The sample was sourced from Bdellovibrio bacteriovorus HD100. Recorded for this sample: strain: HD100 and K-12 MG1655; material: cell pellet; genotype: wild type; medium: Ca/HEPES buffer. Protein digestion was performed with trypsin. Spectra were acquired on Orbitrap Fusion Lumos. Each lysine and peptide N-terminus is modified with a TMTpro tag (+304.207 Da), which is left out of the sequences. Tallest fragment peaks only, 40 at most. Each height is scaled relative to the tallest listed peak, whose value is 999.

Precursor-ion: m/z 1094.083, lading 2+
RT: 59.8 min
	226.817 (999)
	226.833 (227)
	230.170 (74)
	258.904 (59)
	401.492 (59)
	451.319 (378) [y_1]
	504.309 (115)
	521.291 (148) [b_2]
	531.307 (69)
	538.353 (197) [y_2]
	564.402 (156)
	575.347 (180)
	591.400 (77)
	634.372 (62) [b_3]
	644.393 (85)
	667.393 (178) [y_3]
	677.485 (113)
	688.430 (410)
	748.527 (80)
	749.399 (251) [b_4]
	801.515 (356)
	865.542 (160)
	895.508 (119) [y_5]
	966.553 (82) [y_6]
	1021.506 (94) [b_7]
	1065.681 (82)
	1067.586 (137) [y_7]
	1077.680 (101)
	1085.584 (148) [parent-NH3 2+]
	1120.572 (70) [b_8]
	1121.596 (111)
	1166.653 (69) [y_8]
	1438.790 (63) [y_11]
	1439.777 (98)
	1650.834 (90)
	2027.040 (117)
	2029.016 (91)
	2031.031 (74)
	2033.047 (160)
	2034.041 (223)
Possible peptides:
1) SELDNGTVTAEVESK 0.99
PTMs: only the fixed ones
Theoretical neutral mass: 2186.1564 Da
Share of listed intensity explained: 31%
Backbone bonds with an ion: 10 of 14
Protein: Major outer membrane protein (Bd0427, Q6MQN4)
Precursor neutral mass: 2186.151 Da
Order not fixed by the main ion series: S1-E2, N5-T7, E11-V12